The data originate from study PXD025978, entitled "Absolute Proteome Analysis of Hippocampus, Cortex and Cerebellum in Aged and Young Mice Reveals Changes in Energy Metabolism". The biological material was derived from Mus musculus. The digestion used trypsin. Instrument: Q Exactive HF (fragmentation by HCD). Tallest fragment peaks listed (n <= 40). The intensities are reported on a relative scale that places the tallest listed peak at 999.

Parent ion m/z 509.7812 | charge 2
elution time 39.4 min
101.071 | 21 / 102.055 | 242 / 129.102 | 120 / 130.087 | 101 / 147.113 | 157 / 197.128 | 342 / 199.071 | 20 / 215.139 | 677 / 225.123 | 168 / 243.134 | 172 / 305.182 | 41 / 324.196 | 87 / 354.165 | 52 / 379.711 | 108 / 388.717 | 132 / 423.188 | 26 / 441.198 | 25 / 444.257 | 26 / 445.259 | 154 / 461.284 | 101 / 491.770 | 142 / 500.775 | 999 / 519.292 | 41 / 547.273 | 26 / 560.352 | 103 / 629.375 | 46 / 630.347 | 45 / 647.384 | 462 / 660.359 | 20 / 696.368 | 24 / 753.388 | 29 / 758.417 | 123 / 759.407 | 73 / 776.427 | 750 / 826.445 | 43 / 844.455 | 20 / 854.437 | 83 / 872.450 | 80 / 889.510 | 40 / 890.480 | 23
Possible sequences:
1. ELESVRGTK: very strong
Calculated mass: 1017.5455 Da
Precursor error: +2.3 ppm
From protein: Neurofilament medium polypeptide (Nefm, P08553)
Protein's organism: Mus musculus
Order not shown by the fragments: G7-T8
Assigned peaks:
102.055,a1
129.102,y1-H2O
130.087,y1-NH3
147.113,y1
215.139,a2
225.123,b2-H2O
243.134,b2
305.182,y3
324.196,y6++
354.165,b3-H2O
379.711,y7-H2O++
388.717,y7++
441.198,b4-H2O
444.257,y4-NH3
445.259,y8++
461.284,y4
500.775,precursor-H2O++
560.352,y5
629.375,y6-H2O
647.384,y6
696.368,b6-H2O
753.388,b7-H2O
758.417,y7-H2O
759.407,y7-NH3
776.427,y7
844.455,a8
854.437,b8-H2O
872.450,b8
889.510,y8